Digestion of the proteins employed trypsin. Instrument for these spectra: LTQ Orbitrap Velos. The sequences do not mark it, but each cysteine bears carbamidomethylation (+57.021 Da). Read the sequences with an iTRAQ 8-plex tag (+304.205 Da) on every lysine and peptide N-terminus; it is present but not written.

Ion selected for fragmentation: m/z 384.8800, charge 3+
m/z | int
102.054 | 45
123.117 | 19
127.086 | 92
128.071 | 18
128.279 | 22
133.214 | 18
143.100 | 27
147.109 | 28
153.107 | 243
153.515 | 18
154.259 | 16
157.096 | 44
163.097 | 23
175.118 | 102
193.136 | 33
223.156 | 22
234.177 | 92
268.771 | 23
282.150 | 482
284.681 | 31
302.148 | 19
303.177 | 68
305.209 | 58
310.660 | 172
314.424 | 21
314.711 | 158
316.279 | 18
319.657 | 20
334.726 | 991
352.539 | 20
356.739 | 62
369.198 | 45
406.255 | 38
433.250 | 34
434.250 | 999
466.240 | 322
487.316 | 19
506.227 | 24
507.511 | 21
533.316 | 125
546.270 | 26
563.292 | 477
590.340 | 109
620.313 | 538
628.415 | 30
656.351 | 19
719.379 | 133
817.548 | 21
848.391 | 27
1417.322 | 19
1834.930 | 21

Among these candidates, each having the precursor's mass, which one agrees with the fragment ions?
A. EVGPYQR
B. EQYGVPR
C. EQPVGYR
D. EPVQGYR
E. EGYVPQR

A (EVGPYQR). The b and y ions that match come to 11 for A, 3 for B, 3 for C, 3 for D and 4 for E.

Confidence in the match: 99%
Labelled peaks:
102.054 immonium E
157.096 internal VG
175.118 y_1
282.150 y_4²⁺
302.148 y_5-NH3²⁺
303.177 y_2
305.209 tag ion
310.660 y_5²⁺
406.255 a_1
434.250 b_1
466.240 y_3
533.316 b_2
546.270 y_4-NH3
563.292 y_4
590.340 b_3
620.313 y_5
719.379 y_6